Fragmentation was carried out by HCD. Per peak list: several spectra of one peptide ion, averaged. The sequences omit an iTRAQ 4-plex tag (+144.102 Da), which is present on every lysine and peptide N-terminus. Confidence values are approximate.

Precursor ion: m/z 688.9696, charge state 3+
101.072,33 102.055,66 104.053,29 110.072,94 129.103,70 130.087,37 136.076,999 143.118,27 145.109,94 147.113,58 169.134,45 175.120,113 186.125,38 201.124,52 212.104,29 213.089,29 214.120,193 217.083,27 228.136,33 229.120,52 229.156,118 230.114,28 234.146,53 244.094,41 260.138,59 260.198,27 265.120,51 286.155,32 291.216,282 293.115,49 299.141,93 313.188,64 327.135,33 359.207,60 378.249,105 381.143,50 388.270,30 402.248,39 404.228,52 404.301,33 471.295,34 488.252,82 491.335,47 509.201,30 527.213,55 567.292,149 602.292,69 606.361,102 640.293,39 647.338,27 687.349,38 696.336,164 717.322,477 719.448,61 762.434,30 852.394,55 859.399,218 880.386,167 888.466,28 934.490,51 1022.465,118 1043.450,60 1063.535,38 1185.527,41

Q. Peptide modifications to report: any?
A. No modification to report.

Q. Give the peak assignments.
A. y1 at 175.120; y3 at 404.228; y4 at 567.292; y5 at 696.336; y6 at 859.399; y7 at 1022.465; y8 at 1185.527; b1 at 260.138; b2 at 359.207; b3 at 488.252; b4 at 602.292; b5 at 717.322; b6 at 880.386; b7 at 1043.450; y2-NH3 at 286.155; a6 at 852.394; int VE-CO at 201.124; int TQ-H2O at 212.104; int VE at 229.120; int TQ at 230.114; int EN at 244.094; int YT at 265.120; int YE at 293.115; int YY-CO at 299.141; int YY at 327.135; imm Q at 101.072; imm E at 102.055; imm Y at 136.076; tag ion at 145.109

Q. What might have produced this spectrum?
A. DVENDYYYYEYTQR (prob. 99%)

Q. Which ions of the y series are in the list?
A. y1, y3, y4, y5, y6, y7 and y8.

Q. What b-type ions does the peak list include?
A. b1, b2, b3, b4, b5, b6 and b7.

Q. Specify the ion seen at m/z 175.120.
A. m/z 175.120 = y1; the last residue (R), charge 1+.